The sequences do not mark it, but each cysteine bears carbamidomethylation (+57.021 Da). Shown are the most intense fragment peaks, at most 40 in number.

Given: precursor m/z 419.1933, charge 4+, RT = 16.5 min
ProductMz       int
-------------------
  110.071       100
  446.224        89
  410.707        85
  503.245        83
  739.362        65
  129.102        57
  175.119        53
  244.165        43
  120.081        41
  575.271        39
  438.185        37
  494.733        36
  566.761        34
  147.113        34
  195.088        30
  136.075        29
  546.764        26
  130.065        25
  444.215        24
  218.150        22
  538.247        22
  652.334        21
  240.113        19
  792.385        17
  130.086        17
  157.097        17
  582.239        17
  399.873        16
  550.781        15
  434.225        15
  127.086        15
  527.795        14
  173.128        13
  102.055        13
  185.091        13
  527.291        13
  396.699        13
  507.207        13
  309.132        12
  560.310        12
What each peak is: y(1) at 175.12, y(4) at 444.22, y(7)^2+ at 410.71, y(8)^2+ at 446.22, y(9)^2+ at 503.25, y(10)^2+ at 546.76, y(11)^2+ at 575.27, b(2) at 195.09, b(4) at 438.19, b(6) at 582.24, y(9)-17^2+ at 494.73, y(10)-17^2+ at 538.25, y(11)-17^2+ at 566.76, b(5)-18 at 507.21, H immonium at 110.07, Y immonium at 136.08
Best candidate: HGWGSGSNAGYRGPDR (secure)
PTMs: none
Formula: C70H100N26O23
Intensity explained: 57%
Order not fixed by the main ion series: H1-G2, W3-G4, G10-R12, G13-D15

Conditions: Recorded for this sample: run type: standard; material: synthetic tryptic peptide pool. Mass spectrometer Orbitrap Fusion ETD, fragmentation HCD. Sample: chemically synthesised peptides.